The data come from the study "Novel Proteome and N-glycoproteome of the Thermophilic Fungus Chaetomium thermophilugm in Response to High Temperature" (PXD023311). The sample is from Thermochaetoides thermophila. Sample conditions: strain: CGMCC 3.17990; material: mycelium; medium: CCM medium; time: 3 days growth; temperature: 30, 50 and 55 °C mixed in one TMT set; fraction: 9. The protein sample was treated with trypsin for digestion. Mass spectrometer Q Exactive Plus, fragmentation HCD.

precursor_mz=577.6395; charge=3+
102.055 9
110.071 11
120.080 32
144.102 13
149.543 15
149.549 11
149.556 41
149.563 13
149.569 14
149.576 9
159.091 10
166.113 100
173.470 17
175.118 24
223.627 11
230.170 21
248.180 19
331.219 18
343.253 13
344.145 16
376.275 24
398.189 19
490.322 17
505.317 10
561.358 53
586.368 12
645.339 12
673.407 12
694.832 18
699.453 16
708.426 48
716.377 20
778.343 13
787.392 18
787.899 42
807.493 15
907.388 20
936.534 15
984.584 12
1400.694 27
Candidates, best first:
- (tmt)-LFAFVEYE(cam)DRR, probability 65%
- (tmt)-LFAFVEYED(cam)RR, probability 10%
Precursor neutral mass: 1729.897 Da
Peak annotations (top candidate):
mz,ion
102.06,Imm-E
120.08,Imm-F
166.11,y2++
175.12,y1
223.63,y3++
230.17,intact tag
331.22,y2
343.25,b1
398.19,y5++
490.32,b2
561.36,b3
694.83,y10++
708.43,b4
778.34,y5-NH3
807.49,b5
907.39,y6-NH3
936.53,b6
1400.69,b9